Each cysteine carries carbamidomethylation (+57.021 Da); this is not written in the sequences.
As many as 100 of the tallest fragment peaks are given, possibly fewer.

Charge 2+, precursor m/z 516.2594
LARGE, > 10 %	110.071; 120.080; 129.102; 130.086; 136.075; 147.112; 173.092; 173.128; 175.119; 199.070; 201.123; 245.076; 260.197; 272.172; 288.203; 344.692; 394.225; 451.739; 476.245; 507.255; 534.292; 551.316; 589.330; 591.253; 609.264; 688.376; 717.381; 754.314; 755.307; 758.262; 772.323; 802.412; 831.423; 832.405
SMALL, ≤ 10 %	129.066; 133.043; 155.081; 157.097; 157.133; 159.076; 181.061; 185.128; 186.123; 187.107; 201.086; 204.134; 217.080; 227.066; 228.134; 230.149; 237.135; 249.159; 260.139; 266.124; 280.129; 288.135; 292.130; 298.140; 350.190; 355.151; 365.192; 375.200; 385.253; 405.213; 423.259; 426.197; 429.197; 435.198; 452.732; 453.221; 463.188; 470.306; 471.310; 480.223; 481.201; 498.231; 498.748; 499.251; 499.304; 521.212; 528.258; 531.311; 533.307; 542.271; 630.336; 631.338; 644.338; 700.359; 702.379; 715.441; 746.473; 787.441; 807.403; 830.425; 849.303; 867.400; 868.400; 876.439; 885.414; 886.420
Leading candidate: EDVHQYLK 99%
Chemical formula: C46H70N12O15
Precursor error: -4.0 ppm
Explained intensity: 55%
Measured neutral mass: 1030.504 Da
Stretches of unproven order: none
Peak annotations: 147.112 y(1), 260.197 y(2), 423.259 y(3), 551.316 y(4), 688.376 y(5), 344.692 y(5)(2+), 787.441 y(6), 394.225 y(6)(2+), 451.739 y(7)(2+), 245.076 b(2), 481.201 b(4), 609.264 b(5), 772.323 b(6), 885.414 b(7), 129.102 y(1)-H2O, 130.086 y(1)-NH3, 533.307 y(4)-H2O, 534.292 y(4)-NH3, 227.066 b(2)-H2O, 463.188 b(4)-H2O, 591.253 b(5)-H2O, 754.314 b(6)-H2O, 867.400 b(7)-H2O, 217.080 a(2), 507.255 prec-H2O(2+), 237.135 int VH, 266.124 int HQ, 292.130 int QY, 365.192 int VHQ, 405.213 int QYL, 528.258 int VHQY, 542.271 int HQYL, 110.071 H immonium, 136.075 Y immonium, 886.420 b(7) isotope

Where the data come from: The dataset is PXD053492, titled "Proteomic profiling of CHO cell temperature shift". Sample source (organism): Cricetulus griseus. Sample details: strain: CHO-K1 (monoclonal antibody producing); material: cells; medium: SFM-II; treatment: 37 °C (no shift). Proteins were subjected to digestion with trypsin. Mass spectrometer Orbitrap Eclipse, fragmentation HCD.